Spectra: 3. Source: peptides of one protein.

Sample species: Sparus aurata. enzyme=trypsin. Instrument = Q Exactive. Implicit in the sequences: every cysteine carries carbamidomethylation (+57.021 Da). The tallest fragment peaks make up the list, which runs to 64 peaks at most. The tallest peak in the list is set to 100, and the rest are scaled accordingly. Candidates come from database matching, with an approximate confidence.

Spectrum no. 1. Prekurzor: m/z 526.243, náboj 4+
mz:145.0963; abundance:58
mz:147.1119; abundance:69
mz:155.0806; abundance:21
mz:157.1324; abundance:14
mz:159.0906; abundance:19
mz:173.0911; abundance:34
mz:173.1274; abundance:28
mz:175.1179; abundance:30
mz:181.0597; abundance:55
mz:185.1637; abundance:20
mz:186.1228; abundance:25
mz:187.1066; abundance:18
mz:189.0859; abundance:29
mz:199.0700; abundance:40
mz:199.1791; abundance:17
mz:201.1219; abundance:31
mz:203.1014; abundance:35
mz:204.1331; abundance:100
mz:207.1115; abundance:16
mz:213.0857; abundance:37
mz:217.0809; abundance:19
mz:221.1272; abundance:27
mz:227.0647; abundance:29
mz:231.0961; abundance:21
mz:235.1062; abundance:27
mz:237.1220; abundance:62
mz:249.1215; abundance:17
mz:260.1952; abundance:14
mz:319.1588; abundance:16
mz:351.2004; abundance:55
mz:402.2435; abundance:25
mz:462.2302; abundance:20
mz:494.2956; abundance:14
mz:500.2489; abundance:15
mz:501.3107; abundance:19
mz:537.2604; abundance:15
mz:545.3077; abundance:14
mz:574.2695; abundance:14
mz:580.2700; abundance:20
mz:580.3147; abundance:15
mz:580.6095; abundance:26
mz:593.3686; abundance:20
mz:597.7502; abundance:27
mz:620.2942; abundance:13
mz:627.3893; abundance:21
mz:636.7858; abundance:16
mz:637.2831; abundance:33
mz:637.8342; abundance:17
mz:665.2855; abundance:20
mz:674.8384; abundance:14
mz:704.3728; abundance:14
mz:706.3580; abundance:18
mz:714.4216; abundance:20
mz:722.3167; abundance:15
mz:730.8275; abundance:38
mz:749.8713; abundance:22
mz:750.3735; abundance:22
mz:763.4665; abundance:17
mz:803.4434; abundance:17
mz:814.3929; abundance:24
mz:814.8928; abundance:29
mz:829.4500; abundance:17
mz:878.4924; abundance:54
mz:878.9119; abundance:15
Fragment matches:
y1	147.11
y2	204.13
y3	351.20
y11(2+)	706.36
y12(2+)	749.87
y12(3+)	500.25
y13(2+)	814.39
y14(2+)	878.91
y2-H2O	186.12
y2-NH3	187.11
y4-NH3	462.23
b2-H2O	227.06
b10-H2O(2+)	597.75
a2	217.08
y12(2+) isotope	750.37
y13(2+) isotope	814.89
Candidate: EDTEESHLRDYFTQFGK, 99%

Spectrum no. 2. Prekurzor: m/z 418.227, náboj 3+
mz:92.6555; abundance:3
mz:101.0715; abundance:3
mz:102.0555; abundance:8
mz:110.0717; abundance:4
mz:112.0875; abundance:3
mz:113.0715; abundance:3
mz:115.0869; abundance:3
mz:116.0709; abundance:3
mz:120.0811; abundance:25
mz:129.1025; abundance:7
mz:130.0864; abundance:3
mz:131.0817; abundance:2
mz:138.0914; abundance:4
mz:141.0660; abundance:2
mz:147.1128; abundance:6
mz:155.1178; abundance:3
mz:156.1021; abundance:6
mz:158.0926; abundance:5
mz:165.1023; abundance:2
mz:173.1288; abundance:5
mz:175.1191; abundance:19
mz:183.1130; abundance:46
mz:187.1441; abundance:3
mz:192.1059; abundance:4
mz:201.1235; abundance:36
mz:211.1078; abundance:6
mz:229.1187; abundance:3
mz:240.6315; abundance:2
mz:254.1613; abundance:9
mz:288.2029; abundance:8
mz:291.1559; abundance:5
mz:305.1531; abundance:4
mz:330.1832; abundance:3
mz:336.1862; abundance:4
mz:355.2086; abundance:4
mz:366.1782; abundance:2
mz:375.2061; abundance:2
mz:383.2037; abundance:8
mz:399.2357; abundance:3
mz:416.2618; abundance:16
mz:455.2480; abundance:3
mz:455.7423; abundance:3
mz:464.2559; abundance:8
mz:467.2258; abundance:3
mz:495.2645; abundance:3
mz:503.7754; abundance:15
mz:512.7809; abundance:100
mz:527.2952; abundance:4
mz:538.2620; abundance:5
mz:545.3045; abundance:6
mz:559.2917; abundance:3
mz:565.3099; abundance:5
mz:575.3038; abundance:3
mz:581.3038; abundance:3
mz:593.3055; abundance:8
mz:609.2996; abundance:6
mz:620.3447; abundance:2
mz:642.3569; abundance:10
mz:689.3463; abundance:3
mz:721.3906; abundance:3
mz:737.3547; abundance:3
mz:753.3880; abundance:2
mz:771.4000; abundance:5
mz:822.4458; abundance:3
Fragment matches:
y1	175.12
y2	288.20
y3	416.26
y4	545.30
y5	642.36
y6	771.40
y7(2+)	464.26
y8(2+)	512.78
b2	229.12
y1-NH3	158.09
y3-NH3	399.24
y4-H2O	527.30
y6-H2O	753.39
y7-H2O(2+)	455.25
y7-NH3(2+)	455.74
y8-H2O(2+)	503.78
b2-H2O	211.11
b5-H2O	593.31
a1	102.06
a2	201.12
internal PR	254.16
internal PRE	383.20
internal PREPE	609.30
internal PREPEQ	737.35
immonium Q	101.07
immonium R-NH3	112.09
Candidate: EVPREPEQLR, 99%

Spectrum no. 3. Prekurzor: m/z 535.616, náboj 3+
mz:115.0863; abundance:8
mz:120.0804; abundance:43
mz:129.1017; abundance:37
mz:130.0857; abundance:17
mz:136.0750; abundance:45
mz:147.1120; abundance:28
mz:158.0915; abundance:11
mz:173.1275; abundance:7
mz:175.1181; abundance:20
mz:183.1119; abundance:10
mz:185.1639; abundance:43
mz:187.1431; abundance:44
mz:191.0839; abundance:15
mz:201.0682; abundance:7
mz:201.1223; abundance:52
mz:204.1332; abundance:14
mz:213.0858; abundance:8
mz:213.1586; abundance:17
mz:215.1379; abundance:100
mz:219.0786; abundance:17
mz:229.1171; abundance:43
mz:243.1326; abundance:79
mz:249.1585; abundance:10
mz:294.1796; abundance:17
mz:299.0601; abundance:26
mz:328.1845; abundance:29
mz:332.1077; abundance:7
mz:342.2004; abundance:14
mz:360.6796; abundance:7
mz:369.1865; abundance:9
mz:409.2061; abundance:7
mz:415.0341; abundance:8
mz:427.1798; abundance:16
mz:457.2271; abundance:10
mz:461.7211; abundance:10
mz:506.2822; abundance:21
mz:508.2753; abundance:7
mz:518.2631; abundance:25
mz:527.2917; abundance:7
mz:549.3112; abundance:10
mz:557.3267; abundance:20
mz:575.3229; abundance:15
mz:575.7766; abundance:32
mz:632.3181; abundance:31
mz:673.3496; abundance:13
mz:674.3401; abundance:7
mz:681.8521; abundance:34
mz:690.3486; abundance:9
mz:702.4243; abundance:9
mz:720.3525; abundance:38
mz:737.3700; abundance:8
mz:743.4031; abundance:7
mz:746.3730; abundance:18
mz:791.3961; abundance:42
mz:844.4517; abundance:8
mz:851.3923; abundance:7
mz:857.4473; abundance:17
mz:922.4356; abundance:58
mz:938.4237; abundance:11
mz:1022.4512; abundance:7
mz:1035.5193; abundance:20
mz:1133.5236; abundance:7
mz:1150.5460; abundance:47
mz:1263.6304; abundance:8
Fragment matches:
y1	147.11
y2	204.13
y5	575.32
y6	690.35
y7	791.40
y8	922.44
y8(2+)	461.72
y9	1035.52
y9(2+)	518.26
y10	1150.55
y10(2+)	575.78
y11	1263.63
y11(2+)	632.32
y12(2+)	681.85
y13(2+)	746.37
b2	243.13
b3	342.20
y1-H2O	129.10
y1-NH3	130.09
y10-NH3	1133.52
y13-H2O(2+)	737.37
a2	215.14
internal VI-CO	185.16
internal EV-CO	201.12
internal VI	213.16
internal EV	229.12
internal VID	328.18
internal EVID	457.23
Candidate: IEVIDIMTDRNTGK, 99%
Likely interfering peptide: MSMPDVDFK [z=2] - b2 219.08, y2 294.18, y3 409.21, y4 508.28, y6 720.35, y7 851.39, y8 938.42

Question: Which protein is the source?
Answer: Heterogeneous nuclear ribonucleoprotein A1b (HNRNPA1L2, A0A671X7L2).

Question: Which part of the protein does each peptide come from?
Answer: EVPREPEQLR (4-13), EDTEESHLRDYFTQFGK (113-129), IEVIDIMTDRNTGK (130-143).

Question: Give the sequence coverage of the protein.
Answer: Together they cover 41 out of 344 residues (12%).